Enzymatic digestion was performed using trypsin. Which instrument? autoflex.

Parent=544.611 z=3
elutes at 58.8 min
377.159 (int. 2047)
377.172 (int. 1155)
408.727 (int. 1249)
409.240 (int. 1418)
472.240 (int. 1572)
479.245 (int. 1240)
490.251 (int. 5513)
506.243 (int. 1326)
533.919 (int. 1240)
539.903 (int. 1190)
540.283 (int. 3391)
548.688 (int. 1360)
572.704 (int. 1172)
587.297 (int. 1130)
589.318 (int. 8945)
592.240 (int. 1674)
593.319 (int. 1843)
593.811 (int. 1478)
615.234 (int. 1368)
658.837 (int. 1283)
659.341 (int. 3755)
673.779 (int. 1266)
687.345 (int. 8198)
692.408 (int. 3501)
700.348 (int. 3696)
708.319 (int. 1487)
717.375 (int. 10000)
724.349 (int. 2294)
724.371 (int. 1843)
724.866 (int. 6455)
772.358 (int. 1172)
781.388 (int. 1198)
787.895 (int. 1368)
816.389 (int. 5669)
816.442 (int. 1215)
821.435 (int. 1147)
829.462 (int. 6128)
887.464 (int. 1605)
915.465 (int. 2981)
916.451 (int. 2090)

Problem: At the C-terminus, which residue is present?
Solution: It is lysine (K).

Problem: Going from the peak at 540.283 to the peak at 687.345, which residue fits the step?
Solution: A residue mass of 147.068, that of phenylalanine (F), matches the observed gap of 147.062.

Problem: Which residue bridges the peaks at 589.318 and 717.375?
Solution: The match is glutamine (Q): gap 128.057, residue mass 128.059.

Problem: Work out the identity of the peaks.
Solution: 377.172 y3, 408.727 y7(2+), 472.240 y4-H2O, 490.251 y4, 540.283 b4, 589.318 y5, 687.345 b5, 700.348 y6-NH3, 717.375 y6, 816.389 b6, 816.442 y7, 887.464 a7, 915.465 b7

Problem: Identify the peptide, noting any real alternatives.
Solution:
1. KYFTFEVQVLDDK, probability 0.99

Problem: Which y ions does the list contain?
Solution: y3, y4, y5, y6 and y7.